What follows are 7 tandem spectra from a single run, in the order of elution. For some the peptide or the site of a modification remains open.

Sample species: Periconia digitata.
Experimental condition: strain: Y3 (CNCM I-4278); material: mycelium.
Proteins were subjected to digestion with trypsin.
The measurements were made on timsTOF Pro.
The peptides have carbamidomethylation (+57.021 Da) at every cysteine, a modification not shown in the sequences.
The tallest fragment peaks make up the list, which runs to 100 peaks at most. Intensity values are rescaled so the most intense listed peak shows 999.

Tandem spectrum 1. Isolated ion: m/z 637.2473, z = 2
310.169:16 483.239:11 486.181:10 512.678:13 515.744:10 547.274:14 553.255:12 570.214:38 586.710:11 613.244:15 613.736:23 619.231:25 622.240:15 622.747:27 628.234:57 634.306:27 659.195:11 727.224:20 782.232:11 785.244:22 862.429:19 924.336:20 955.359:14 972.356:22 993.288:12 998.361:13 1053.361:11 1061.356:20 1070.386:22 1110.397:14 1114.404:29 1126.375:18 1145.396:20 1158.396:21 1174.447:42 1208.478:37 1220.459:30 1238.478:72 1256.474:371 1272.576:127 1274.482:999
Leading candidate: VSDGLDSNSAAGK plus an iron(III) ion in place of three protons (+52.911 Da), site not determined
ID confidence: less likely, 30%
Measured neutral mass: 1272.480 Da
Interpreted peaks: 547.274 -> y6, 628.234 -> precursor-H2O 2+, 634.306 -> y7, 727.224 -> b7, 972.356 -> y10

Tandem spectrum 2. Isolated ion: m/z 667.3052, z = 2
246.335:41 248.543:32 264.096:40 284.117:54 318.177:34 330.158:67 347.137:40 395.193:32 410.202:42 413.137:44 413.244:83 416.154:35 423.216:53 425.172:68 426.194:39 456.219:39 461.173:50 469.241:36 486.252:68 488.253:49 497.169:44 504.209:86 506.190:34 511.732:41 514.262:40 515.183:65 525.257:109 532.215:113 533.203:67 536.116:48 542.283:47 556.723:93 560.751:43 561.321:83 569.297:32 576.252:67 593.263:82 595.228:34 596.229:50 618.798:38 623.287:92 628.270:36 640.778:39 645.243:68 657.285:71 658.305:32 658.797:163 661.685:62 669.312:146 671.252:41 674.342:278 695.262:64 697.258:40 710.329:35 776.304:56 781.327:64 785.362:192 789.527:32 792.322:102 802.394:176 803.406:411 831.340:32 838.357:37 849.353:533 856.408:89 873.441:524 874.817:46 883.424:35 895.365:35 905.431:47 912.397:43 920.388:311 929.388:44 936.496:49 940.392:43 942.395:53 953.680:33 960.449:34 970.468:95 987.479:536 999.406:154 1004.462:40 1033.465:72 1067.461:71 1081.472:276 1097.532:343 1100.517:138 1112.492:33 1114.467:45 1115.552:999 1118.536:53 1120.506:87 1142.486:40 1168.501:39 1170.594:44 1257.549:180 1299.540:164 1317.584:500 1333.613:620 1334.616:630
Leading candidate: SMQNAQDQLGNK
ID confidence: almost certain, 99%
Mods: none; Bonds covered: 6 of 11; Species: Periconia digitata; Measured neutral mass: 1332.596 Da; Peptide ends: one end was not made by the enzyme
Interpreted peaks: 318.177 -> y3, 347.137 -> b3, 461.173 -> b4, 515.183 -> b5-NH3, 532.215 -> b5, 542.283 -> y5-NH3, 658.305 -> precursor-H2O 2+, 658.797 -> precursor-NH3 2+, 674.342 -> y6, 785.362 -> y7-NH3, 802.394 -> y7, 856.408 -> y8-NH3, 873.441 -> y8, 970.468 -> y9-NH3, 987.479 -> y9, 999.406 -> b9-NH3, 1097.532 -> y10-H2O, 1115.552 -> y10, 1333.613 -> precursor, 1334.616 -> precursor M+1

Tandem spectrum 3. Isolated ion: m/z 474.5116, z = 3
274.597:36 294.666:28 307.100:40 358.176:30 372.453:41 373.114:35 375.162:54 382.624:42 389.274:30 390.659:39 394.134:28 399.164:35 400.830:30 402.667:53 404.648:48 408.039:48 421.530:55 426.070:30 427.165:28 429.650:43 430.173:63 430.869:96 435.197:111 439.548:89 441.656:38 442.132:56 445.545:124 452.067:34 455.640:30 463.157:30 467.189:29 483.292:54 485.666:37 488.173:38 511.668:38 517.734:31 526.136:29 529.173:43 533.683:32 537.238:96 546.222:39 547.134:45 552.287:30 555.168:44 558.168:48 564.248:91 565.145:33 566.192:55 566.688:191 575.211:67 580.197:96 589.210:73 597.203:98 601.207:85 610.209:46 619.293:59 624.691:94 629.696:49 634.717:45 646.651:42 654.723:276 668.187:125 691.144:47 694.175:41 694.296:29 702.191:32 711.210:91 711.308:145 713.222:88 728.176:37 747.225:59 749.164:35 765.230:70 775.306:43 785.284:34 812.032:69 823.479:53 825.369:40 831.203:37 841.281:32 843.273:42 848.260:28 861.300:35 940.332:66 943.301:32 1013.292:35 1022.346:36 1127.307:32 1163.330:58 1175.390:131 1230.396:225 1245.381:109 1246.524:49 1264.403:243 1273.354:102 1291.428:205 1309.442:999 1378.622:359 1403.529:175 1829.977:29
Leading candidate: IDQTAEFECGAK with an iron(III) ion in place of three protons (+52.911 Da) (unlocalised)
ID confidence: about even, 40%
Measured neutral mass: 1420.513 Da
Interpreted peaks: 435.197 -> y4, 546.222 -> y5-H2O, 564.248 -> y5, 597.203 -> y10 2+, 654.723 -> y11 2+, 694.175 -> b6-NH3, 711.210 -> b6, 711.308 -> y6, 1175.390 -> y10-H2O

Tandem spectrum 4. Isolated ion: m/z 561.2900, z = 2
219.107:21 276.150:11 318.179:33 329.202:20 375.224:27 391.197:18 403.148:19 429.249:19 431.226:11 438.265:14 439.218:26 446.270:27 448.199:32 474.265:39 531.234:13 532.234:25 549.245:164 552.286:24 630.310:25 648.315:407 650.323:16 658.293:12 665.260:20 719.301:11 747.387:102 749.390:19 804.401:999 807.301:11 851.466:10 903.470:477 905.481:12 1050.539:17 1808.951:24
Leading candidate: AFVGVVTGDEK
ID confidence: almost certain, 99%
Mods: none; Bonds covered: 8 of 10; Species: Periconia digitata; Measured neutral mass: 1120.565 Da; Peptide ends: one end was not made by the enzyme
Interpreted peaks: 219.107 -> b2, 276.150 -> y2, 318.179 -> b3, 446.270 -> a5, 448.199 -> y4, 474.265 -> b5, 531.234 -> y5-H2O, 549.245 -> y5, 552.286 -> precursor-H2O 2+, 630.310 -> y6-H2O, 648.315 -> y6, 747.387 -> y7, 804.401 -> y8, 903.470 -> y9, 1050.539 -> y10

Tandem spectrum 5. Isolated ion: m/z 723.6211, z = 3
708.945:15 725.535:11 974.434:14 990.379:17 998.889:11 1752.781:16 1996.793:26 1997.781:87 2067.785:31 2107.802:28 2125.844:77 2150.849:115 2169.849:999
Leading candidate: TADESTHLTWPEGTEGAADK, carrying an iron(III) ion in place of three protons (+52.911 Da) at an undetermined site
ID confidence: about even, 40%
Measured neutral mass: 2167.841 Da
Interpreted peaks: 974.434 -> y10, 990.379 -> y18-NH3 2+, 998.889 -> y18 2+, 1996.793 -> y18, 2067.785 -> y19

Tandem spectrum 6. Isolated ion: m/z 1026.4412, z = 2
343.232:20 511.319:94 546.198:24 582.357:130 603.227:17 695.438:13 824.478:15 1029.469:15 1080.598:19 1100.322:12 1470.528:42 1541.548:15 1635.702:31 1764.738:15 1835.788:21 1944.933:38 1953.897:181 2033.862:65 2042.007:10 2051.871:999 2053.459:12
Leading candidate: DTAEEGS(ph)DSGAQEIAPAPVK
ID confidence: about even, 55%
Alternative assignments: DTAEEGSDS(ph)GAQEIAPAPVK, about even, 40%
The site of the modification is ambiguous.
Species: Periconia digitata; Measured neutral mass: 2050.868 Da
Interpreted peaks under the best match: 343.232 -> y3, 511.319 -> y5, 546.198 -> b5, 582.357 -> y6, 603.227 -> b6, 695.438 -> y7, 824.478 -> y8, 1080.598 -> y11, 1100.322 -> b11, 1470.528 -> b14, 1541.548 -> b15, 1635.702 -> y16, 1764.738 -> y17, 1835.788 -> y18, 2051.871 -> precursor

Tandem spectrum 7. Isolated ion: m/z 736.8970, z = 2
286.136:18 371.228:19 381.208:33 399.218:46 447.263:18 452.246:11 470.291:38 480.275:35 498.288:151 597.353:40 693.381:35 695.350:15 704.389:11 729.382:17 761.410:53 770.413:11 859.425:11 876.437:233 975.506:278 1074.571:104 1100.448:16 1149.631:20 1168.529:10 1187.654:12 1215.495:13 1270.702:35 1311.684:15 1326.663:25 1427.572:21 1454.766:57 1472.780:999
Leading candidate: SPTLVVN(deam)GGSINSVK
ID confidence: almost certain, 99%
Mods: deamidation on N7; Bonds covered: 7 of 14; Species: Periconia digitata; Measured neutral mass: 1471.779 Da
Interpreted peaks: 286.136 -> b3, 371.228 -> a4, 381.208 -> y8 2+, 399.218 -> b4, 470.291 -> a5, 480.275 -> b5-H2O, 498.288 -> b5, 597.353 -> b6, 693.381 -> y14 2+, 695.350 -> b7-NH3, 704.389 -> y7, 761.410 -> y8, 876.437 -> y9, 975.506 -> y10, 1074.571 -> y11, 1187.654 -> y12, 1270.702 -> y13-H2O, 1472.780 -> precursor